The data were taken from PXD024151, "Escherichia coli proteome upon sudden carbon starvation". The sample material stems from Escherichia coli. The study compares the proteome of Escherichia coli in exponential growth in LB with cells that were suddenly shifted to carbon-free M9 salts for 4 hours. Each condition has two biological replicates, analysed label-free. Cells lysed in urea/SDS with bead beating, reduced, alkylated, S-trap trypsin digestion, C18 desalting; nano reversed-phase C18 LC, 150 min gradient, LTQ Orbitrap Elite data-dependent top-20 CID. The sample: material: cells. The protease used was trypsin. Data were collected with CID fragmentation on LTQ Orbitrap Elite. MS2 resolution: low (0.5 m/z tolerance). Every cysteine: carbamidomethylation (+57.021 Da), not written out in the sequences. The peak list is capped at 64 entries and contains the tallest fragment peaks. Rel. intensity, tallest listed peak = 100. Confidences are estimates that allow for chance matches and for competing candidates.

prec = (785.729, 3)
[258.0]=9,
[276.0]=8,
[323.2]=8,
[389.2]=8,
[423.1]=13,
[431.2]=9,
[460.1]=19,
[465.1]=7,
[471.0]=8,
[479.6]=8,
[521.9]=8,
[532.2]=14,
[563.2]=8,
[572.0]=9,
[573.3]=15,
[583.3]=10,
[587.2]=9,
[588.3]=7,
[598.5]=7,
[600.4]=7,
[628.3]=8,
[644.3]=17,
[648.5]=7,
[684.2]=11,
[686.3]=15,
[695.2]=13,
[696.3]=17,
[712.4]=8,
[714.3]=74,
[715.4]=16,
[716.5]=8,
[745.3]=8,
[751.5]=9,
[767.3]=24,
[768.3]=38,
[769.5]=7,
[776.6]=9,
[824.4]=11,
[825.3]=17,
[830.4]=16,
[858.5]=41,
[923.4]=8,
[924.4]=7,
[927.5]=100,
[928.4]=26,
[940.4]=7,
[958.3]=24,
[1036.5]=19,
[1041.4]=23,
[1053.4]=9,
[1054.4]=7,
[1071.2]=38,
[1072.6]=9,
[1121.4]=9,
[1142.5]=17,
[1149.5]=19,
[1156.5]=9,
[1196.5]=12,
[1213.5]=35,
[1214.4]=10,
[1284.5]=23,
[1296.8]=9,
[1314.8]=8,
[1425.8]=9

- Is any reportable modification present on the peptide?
  No modification to report.

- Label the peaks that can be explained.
  276.0,y2
389.2,y3
460.1,y4
573.3,y5
644.3,y6
830.4,y8
927.5,y9
1041.4,y10
1156.5,y11
1213.5,y12
1284.5,y13
628.3,b6
423.1,b8^2
958.3,b9
479.6,b9^2
1142.5,b11
572.0,b11^2
600.4,b12^2
1196.5,y12-NH3
940.4,b9-H2O
1053.4,b10-H2O
258.0,b2 or y2-H2O
928.4,y9 iso1
1214.4,y12 iso1

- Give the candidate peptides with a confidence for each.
  EKGAQNGCIIAGDNPDAALALEK
P(correct): 0.99